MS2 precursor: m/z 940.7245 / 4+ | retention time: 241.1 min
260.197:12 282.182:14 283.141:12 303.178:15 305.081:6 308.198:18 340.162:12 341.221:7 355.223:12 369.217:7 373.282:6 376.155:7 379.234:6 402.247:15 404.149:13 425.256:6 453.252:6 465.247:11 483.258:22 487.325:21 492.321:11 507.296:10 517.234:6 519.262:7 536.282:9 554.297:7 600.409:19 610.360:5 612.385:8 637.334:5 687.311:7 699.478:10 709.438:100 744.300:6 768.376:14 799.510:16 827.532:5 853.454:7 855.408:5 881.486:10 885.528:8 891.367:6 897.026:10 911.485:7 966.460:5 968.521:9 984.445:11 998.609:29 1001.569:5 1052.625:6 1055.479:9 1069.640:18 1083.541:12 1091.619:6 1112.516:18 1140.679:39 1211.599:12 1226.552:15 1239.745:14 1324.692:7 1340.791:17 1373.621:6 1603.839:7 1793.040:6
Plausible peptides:
1. APISNPGMSEAGNFGGNSFMPANGLTVAQNQVLNLIK via the M+1 peak	strong, 85%
PTMs: none
Explained intensity: 46%
Protein match: Replication protein A 32 kDa subunit (RPA2, P15927)
Location: 181-217
Residues whose order the peaks leave open: A1-I3, P6-G7, G15-M20, P21-L25, Q29-N30, I36-K37
Annotated peaks: 260.20 -> y2, 282.18 -> b3, 283.14 -> int PAN, 340.16 -> int PANG, 341.22 -> a4, 369.22 -> b4, 373.28 -> y3, 465.25 -> b5-H2O, 483.26 -> b5, 487.33 -> y4, 554.30 -> int PANGLT, 600.41 -> y5, 637.33 -> b7, 699.48 -> y6, 768.38 -> b8, 827.53 -> y7, 855.41 -> b9, 897.03 -> y17++, 984.45 -> b10, 1052.63 -> y9-NH3, 1055.48 -> b11, 1069.64 -> y9, 1112.52 -> b12, 1140.68 -> y10, 1226.55 -> b13, 1239.75 -> y11, 1340.79 -> y12, 1373.62 -> b14, 1793.04 -> y17

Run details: Sample organism: Homo sapiens. The sample: material: cell line; strain: CAOV3. Proteins were digested with trypsin. Frag. method: HCD.